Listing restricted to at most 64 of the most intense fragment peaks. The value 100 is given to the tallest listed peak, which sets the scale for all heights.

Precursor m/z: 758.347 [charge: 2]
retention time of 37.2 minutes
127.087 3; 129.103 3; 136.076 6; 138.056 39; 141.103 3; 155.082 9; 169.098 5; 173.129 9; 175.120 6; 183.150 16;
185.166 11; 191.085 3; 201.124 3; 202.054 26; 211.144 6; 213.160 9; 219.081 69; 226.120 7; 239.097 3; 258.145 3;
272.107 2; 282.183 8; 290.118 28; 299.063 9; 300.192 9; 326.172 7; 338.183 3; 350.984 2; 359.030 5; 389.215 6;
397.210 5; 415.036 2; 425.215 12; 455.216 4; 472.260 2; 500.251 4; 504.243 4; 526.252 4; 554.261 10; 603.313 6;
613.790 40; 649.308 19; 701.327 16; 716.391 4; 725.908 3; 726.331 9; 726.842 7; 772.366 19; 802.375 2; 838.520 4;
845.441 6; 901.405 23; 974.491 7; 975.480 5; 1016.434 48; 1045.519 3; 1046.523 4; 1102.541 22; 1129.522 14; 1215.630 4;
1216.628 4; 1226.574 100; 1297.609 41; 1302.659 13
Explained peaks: 175.120 y1 +R, 338.183 y2 +Y, 425.215 y3 +S, 554.261 y4 +E, 701.327 y5 +F, 772.366 y6 +A, 901.405 y7 +E, 1016.434 y8 +D, 1129.522 y9 +I, 1226.574 y10 +P, 613.790 y10++, 1297.609 y11 +A, 649.308 y11++, 219.081 b2 +AM[Oxidation], 290.118 b3 +A, 500.251 b5 +PI, 155.082 b2-CH4SO, 226.120 b3-CH4SO, 272.107 b3-H2O, 191.085 a2, 472.260 a5, 141.103 internal AP-CO, 169.098 internal AP, 183.150 internal PI-CO, 211.144 internal PI, 282.183 internal API, 326.172 internal PID, 397.210 internal APID, 455.216 internal PIDE, 526.252 internal PIDEA, 136.076 immonium Y
Proposed sequence: AM[Oxidation]APIDEAFESYR
Probability correct: 0.99
Close rivals: none in contention
Chemical formula: C66H98N16O23S
Theoretical neutral mass: 1514.6711 Da
Observed mass: 1514.679 Da
Order not shown by the fragments: A1-M2

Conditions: Origin (species): Homo sapiens. Tandem mass spectra were obtained by HCD.